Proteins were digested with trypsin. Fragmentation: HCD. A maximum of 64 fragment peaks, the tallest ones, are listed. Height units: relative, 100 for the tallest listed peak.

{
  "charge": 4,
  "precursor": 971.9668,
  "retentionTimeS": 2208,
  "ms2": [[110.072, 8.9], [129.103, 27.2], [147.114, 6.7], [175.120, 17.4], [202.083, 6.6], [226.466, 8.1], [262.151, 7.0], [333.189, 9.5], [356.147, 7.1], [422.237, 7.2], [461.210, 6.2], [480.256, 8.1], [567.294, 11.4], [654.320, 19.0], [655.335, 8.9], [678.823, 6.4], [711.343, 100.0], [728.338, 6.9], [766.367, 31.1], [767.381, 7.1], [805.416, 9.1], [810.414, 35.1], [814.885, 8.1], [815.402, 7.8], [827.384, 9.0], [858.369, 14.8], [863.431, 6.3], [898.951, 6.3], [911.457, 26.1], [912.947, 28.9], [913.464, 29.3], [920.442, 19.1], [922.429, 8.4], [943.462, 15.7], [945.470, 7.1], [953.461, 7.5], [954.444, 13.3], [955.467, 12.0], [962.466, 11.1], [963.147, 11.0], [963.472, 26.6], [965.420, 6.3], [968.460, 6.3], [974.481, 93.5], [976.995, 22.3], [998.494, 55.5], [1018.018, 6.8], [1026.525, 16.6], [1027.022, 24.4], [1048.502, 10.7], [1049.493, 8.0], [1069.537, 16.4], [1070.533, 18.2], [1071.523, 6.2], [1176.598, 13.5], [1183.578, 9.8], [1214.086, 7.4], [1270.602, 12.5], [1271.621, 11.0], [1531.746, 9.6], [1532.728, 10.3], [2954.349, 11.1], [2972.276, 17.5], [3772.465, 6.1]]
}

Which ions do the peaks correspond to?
{"175.120": "y_1 +R", "262.151": "y_2 +S", "333.189": "y_3 +A", "480.256": "y_4 +F", "567.294": "y_5 +S", "654.320": "y_6 +S", "711.343": "y_7 +G", "810.414": "y_8 +V", "911.457": "y_9 +T", "998.494": "y_10 +S", "1069.537": "y_11 +A", "1183.578": "y_12 +N", "1270.602": "y_13 +S", "805.416": "b_7", "920.442": "b_8 +D", "1048.502": "b_9 +Q", "1176.598": "b_10 +K", "1531.746": "b_13 +PEE", "766.367": "b_13^2+", "814.885": "b_14^2+ +P", "863.431": "b_15^2+ +P", "912.947": "b_16^2+ +V", "976.995": "b_17^2+ +Q", "1026.525": "b_18^2+ +V", "1214.086": "b_22^2+", "1071.523": "y_22-H2O^2+", "968.460": "b_17-NH3^2+", "1018.018": "b_18-NH3^2+", "202.083": "internal SN", "356.147": "internal PEE", "1027.022": "b_18^2+ isotope", "1070.533": "y_11 isotope"}

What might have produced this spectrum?
KPSESLYDQKPEEPPVQVSSSNSTSNASTVGSSFASR
How sure: very high, 99%

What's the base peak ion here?
Ion y_7 is the peak at m/z 711.343: the last 7 residues (GSSFASR), charge 1+.

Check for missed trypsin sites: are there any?
No site was missed.

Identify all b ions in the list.
b7, b8, b9, b10, b13, b14, b15, b16, b17, b18 and b22.

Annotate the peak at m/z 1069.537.
Peak m/z 1069.537 -> y_11: the last 11 residues (ASTVGSSFASR), charge 1+.